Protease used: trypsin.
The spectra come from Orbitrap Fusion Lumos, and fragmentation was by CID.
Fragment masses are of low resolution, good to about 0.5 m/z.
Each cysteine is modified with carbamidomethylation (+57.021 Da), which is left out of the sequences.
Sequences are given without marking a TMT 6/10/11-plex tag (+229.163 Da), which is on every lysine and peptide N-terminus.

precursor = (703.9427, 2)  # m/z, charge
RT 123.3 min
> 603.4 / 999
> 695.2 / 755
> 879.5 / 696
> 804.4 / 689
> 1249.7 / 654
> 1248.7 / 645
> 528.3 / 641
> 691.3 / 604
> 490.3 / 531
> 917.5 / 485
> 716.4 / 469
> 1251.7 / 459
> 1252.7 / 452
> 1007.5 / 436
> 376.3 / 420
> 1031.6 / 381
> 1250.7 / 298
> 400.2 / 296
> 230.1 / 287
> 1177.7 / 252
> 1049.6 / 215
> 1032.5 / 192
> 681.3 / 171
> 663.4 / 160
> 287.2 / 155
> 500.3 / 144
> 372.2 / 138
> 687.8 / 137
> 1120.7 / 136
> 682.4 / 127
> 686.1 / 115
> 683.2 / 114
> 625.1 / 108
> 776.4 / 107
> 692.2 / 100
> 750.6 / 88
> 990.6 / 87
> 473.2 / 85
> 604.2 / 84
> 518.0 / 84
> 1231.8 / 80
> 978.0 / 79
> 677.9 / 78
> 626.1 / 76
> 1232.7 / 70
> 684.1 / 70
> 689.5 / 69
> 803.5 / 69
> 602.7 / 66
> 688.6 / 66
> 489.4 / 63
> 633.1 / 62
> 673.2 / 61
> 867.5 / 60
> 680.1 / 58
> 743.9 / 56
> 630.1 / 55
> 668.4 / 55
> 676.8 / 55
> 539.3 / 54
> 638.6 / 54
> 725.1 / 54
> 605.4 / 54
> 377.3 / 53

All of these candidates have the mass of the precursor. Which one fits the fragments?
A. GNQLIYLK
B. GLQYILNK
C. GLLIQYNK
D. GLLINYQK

(B)
Tally of matched b and y ions: 5 for A, 14 for B, 9 for C and 7 for D.

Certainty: 99%
Peak annotations: {"287.2": "b1", "372.2": "a2", "376.3": "y1", "377.3": "y1 isotope", "400.2": "b2", "473.2": "y2-NH3", "490.3": "y2", "500.3": "a3", "528.3": "b3", "603.4": "y3", "604.2": "y3 isotope", "663.4": "a4", "691.3": "b4", "692.2": "b4 isotope", "695.2": "precursor-H2O++", "716.4": "y4", "776.4": "a5", "804.4": "b5", "879.5": "y5", "917.5": "b6", "990.6": "y6-NH3", "1007.5": "y6", "1031.6": "b7", "1032.5": "b7 isotope", "1120.7": "y7"}